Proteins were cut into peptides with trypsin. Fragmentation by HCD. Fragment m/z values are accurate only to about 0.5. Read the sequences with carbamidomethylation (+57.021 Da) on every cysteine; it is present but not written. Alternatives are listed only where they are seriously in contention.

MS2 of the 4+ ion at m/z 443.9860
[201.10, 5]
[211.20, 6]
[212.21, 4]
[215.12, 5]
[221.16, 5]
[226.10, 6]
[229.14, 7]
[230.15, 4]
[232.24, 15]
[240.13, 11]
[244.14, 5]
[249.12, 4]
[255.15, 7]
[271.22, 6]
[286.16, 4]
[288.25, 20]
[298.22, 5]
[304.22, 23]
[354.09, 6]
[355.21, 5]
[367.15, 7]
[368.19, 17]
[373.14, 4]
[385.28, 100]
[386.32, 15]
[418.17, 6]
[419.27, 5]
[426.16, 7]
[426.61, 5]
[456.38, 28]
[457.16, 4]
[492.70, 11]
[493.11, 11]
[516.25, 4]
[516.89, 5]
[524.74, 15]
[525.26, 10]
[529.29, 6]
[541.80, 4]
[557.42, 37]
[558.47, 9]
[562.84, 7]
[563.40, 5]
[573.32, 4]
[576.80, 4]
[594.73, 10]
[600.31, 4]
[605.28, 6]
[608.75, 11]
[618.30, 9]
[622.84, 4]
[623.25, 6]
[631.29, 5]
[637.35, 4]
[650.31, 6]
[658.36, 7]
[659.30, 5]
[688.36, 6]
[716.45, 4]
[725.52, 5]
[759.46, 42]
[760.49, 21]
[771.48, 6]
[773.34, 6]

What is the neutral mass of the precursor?
1771.915 Da, where the mass equals 4 times (m/z − 1.00728).

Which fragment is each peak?
y2 at 288.25, y3 at 385.28, y4 at 456.38, y5 at 557.42, y7 at 725.52, b2 at 304.22, b4 at 529.29, b8(2+) at 524.74, b9(2+) at 573.32, b10(2+) at 608.75, b2-H2O at 286.16, b6-H2O at 759.46, y3 13C at 386.32, y5 13C at 558.47, b6-H2O 13C at 760.49

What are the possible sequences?
  RM[+15.9949]PQTFRDPATAPLR (prob. 0.99)